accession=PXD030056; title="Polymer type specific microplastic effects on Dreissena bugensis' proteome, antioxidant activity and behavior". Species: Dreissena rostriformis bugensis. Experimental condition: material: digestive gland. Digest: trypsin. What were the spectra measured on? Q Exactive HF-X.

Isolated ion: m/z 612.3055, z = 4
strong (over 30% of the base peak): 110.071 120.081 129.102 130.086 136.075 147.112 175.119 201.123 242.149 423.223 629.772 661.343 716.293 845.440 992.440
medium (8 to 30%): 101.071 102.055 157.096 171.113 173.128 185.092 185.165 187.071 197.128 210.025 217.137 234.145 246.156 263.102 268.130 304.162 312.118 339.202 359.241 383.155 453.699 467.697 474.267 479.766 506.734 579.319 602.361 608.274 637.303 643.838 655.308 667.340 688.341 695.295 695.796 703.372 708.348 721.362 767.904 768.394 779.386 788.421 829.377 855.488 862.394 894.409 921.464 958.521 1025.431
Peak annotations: 101.07 [immonium Q], 102.06 [immonium E], 110.07 [immonium H], 157.10 [a(2)], 175.12 [y(1)], 185.09 [b(2)], 246.16 [y(2)], 268.13 [b(3)-H2O], 359.24 [y(3)], 423.22 [y(8)^2], 467.70 [b(8)^2], 474.27 [y(4)], 479.77 [y(9)^2], 579.32 [y(11)^2], 602.36 [y(5)], 643.84 [y(12)^2], 788.42 [y(7)], 845.44 [y(8)], 958.52 [y(9)]
Possible sequences:
1. PSTVHC[+57.0215]DHLIEAQLGGEKDLAR | 0.99
Modifications: carbamidomethylation on C6 | Formula: C103H168N32O35S | Calculated monoisotopic mass: 2445.2071 Da | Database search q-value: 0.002 | Measured neutral mass: 2445.193 Da | Termini: one end was not made by the enzyme | Order not fixed by the main ion series: P1-S2, T3-H8, A12-Q13, G16-E17